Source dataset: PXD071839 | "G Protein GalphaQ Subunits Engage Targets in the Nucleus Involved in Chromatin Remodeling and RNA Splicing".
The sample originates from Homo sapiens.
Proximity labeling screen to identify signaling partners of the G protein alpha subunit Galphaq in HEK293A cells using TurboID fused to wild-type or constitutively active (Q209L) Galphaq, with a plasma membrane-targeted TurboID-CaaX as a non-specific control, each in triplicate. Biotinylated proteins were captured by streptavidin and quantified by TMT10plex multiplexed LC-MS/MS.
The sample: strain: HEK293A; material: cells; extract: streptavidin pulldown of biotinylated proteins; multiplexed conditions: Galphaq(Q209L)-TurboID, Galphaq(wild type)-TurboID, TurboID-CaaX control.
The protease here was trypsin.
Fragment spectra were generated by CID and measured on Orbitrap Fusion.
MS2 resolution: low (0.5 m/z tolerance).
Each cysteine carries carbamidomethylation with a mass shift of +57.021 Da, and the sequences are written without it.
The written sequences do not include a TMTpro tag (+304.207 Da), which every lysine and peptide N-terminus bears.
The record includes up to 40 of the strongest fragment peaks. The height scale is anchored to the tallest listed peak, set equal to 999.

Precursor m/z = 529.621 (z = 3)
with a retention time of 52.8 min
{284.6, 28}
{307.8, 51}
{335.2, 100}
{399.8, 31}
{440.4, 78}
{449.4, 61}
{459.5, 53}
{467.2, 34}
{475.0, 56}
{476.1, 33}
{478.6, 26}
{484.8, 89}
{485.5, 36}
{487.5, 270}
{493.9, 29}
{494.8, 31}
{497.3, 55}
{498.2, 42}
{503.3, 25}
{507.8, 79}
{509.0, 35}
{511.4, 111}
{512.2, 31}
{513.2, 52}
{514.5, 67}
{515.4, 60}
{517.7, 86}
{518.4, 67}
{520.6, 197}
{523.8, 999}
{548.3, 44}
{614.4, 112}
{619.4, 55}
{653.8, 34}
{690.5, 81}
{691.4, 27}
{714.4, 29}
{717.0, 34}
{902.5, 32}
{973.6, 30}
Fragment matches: 548.3 [y5]; 619.4 [y6 +A]; 690.5 [y7 +A]; 973.6 [y10 +PSV]; 487.5 [y10++]; 614.4 [b3 +AHT]; 307.8 [b3++]; 399.8 [b5++ +PS]; 449.4 [b6++ +V]; 484.8 [b7++ +A]; 520.6 [b8++ +A]; 511.4 [b8-H2O++]; 523.8 [precursor-H2O+++]; 691.4 [y7 iso1]
Best match: AHTPSVAASSQAR [secure]
Modified residues: only the fixed ones; Formula: C60[13C]7H112N20[15N]2O22; Theoretical neutral mass: 1585.8497 Da; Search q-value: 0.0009; Protein match: Dedicator of cytokinesis protein 8 (DOCK8, Q8NF50); Protein positions: 318-330; Species: Homo sapiens; Observed mass: 1585.841 Da; Stretches of unproven order: A1-T3, P4-S5, S9-R13